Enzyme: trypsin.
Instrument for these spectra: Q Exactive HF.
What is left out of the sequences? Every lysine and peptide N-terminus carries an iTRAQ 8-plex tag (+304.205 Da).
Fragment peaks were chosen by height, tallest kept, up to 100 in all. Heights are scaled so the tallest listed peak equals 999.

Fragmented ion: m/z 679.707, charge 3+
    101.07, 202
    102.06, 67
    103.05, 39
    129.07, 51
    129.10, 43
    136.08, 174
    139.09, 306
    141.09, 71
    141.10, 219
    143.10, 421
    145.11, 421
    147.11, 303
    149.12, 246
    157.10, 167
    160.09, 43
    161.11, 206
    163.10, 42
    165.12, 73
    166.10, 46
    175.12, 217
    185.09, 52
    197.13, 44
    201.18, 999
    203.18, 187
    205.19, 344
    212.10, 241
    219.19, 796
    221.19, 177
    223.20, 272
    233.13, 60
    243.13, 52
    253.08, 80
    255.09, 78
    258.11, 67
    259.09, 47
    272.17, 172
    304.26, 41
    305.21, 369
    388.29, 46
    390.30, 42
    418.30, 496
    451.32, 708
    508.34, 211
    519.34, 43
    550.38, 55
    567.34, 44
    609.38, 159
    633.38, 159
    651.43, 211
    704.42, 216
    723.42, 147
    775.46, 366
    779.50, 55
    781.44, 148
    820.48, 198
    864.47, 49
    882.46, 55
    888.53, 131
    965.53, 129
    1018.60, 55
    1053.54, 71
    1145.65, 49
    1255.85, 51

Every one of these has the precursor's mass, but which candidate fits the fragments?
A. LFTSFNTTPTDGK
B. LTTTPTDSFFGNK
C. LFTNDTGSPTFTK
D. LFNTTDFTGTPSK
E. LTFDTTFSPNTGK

Option: E; peptide: LTFDTTFSPNTGK. Matched b and y fragment ions: 3 for A, 3 for B, 3 for C, 2 for D and 8 for E.

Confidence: 0.99
Ions assigned: y1 +K at 451.32, y2 +G at 508.34, y3 +T at 609.38, y4 +N at 723.42, y5 +P at 820.48, b1 +L at 418.30, b2 +T at 519.34, b4 +FD at 781.44, b5-H2O at 864.47, b6-H2O at 965.53, a1 at 390.30, tag ion at 305.21
Another precursor seems to contribute: TNLAALEQIQTVK [z=3] - y2 at 550.38, b3 at 633.38, y3 at 651.43, b4 at 704.42, b5 at 775.46, b6 at 888.53, b8 at 1145.65